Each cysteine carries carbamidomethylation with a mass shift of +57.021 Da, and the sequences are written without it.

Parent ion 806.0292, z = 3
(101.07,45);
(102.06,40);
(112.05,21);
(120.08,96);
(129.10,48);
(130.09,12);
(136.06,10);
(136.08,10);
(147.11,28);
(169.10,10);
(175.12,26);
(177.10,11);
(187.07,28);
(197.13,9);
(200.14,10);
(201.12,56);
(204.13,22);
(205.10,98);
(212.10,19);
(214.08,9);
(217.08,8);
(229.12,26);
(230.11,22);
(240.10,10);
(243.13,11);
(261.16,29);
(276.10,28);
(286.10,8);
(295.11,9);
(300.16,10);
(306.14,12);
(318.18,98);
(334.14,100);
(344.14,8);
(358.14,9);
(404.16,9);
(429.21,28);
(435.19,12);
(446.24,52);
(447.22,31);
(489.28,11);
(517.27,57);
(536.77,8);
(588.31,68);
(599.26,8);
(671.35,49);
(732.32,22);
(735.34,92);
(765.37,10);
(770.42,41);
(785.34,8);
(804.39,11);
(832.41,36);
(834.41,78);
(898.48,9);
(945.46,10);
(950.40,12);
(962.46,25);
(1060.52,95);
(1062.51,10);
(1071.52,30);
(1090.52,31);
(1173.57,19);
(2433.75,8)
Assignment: FGELSSEAETQM[Oxidation]QQVM[Oxidation]AAQGGGK, almost certain, 99%
PTMs: oxidation on M12 and oxidation on M16 | Monoisotopic mass: 2415.0682 Da | Bond coverage: 13 of 22 | Organism: Chlorella vulgaris | Residues whose order the peaks leave open: F1-G2, S5-E9, T10-Q14
Marked peaks: 147.11 is y1 | 204.13 is y2 | 261.16 is y3 | 318.18 is y4 | 446.24 is y5 | 517.27 is y6 | 588.31 is y7 | 735.34 is y8 | 834.41 is y9 | 205.10 is b2 | 334.14 is b3 | 447.22 is b4 | 950.40 is b9 | 129.10 is y1-H2O | 130.09 is y1-NH3 | 671.35 is y8-CH4SO | 770.42 is y9-CH4SO | 898.48 is y10-CH4SO | 945.46 is y10-NH3 | 1173.57 is y12-CH4SO | 429.21 is b4-H2O | 732.32 is b7-H2O | 177.10 is a2 | 306.14 is a3 | 187.07 is GE internal | 201.12 is LS internal | 212.10 is TQ-H2O internal | 217.08 is SE internal | 230.11 is TQ internal | 243.13 is EL internal | 276.10 is QM[Oxidation] internal | 300.16 is GEL internal | 404.16 is QM[Oxidation]Q internal | 101.07 is imm(Q) | 102.06 is imm(E) | 120.08 is imm(F)

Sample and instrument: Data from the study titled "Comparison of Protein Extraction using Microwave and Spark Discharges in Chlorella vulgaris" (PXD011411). The sample under study is from Chlorella vulgaris. Sample details: material: whole cells; treatment: spark discharge; extract: pellet; time: directly processed. Proteins were digested with trypsin. Spectra from Q Exactive, fragmentation method HCD.